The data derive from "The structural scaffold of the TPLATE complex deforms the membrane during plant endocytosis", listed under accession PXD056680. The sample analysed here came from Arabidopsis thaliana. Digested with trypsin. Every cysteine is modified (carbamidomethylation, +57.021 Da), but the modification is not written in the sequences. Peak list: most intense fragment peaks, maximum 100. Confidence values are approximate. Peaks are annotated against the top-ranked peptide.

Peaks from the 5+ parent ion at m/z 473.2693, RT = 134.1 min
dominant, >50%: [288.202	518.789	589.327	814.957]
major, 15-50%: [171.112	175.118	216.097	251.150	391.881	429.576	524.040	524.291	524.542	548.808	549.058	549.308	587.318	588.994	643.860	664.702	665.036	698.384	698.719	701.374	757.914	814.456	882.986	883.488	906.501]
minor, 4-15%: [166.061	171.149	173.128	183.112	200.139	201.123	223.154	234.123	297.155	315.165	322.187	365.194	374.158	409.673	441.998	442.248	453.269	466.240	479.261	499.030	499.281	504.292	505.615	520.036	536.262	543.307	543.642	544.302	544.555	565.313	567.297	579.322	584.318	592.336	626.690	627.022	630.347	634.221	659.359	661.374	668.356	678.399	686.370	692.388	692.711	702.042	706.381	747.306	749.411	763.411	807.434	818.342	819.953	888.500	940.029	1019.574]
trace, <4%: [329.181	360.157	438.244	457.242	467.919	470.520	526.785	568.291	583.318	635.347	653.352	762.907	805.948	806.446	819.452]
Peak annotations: 175.118 [y1 +R], 678.399 [y5], 453.269 [y7^2+ +QV], 518.789 [y8^2+ +M], 587.318 [y9^2+ +H], 391.881 [y9^3+], 643.860 [y10^2+ +L], 429.576 [y10^3+], 701.374 [y11^2+ +D], 467.919 [y11^3+], 757.914 [y12^2+ +L], 505.615 [y12^3+], 814.456 [y13^2+ +L], 543.307 [y13^3+], 882.986 [y14^2+ +H], 588.994 [y14^3+], 626.690 [y15^3+ +L], 664.702 [y16^3+ +N], 698.384 [y17^3+ +T], 171.112 [b2 +AV], 661.374 [y5-NH3], 888.500 [y7-NH3], 635.347 [y10-NH3^2+], 805.948 [y13-NH3^2+], 297.155 [VTN-H2O internal], 315.165 [VTN internal], 329.181 [TNL internal], 365.194 [NLH internal], 466.240 [TNLH internal], 479.261 [HLLD internal], 504.292 [SLFR internal], 543.642 [y13^3+ 13C], 589.327 [y14^3+ 13C], 627.022 [y15^3+ 13C], 665.036 [y16^3+ 13C], 698.719 [y17^3+ 13C], 806.446 [y13-NH3^2+ 13C], 814.957 [y13^2+ 13C], 883.488 [y14^2+ 13C]
Sequence: AVVTNLHLLDLHMQVSLFRR
Confidence in the match: 99%
Chemical formula: C106H176N32O27S; Mass error: -0.1 ppm; Precursor neutral mass: 2361.310 Da